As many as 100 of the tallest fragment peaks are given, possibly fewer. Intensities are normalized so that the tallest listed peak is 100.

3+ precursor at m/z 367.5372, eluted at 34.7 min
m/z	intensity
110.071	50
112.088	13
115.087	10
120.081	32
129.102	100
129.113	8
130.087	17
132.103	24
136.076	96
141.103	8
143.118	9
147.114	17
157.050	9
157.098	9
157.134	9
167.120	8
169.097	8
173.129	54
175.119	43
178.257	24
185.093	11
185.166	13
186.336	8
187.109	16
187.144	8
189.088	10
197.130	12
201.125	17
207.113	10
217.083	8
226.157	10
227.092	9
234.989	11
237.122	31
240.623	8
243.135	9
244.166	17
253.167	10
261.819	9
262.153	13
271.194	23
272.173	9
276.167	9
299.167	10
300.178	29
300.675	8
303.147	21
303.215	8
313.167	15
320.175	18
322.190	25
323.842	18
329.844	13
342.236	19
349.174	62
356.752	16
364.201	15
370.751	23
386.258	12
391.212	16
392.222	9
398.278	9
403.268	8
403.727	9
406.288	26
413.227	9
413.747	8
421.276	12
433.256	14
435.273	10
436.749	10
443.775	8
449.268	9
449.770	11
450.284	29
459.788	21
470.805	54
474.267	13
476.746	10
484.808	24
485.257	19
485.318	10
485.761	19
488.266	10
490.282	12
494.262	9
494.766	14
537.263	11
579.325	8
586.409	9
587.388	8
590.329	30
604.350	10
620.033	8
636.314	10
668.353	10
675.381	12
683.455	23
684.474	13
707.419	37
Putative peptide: YRLGHRADL
How sure: very high, 99%
Modifications: none
Chemical formula: C48H77N17O13
Monoisotopic mass: 1099.5887 Da
Mass error: +1.0 ppm
Source protein: Transcription factor 19 (TCF19, Q9Y242)
Residues: 31-39
Taxon: Homo sapiens
Observed mass: 1099.590 Da
Order taken from the database: Y1-R2, A7-D8
Fragment matches: 132.103 [y1]; 474.267 [y4]; 668.353 [y6]; 391.212 [y7++]; 320.175 [b2]; 433.256 [b3]; 490.282 [b4]; 392.222 [b6++]; 485.257 [b8++]; 303.147 [b2-NH3]; 476.746 [b8-NH3++]; 110.071 [Imm-H]; 112.088 [Imm-R-NH3]; 129.113 [Imm-R]; 136.076 [Imm-Y]; 485.761 [b8++ M+1]

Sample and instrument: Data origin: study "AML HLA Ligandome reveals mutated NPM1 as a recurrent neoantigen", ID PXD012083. The sample material stems from Homo sapiens. The analysis was done without digesting the sample with a protease. Fragmented using HCD.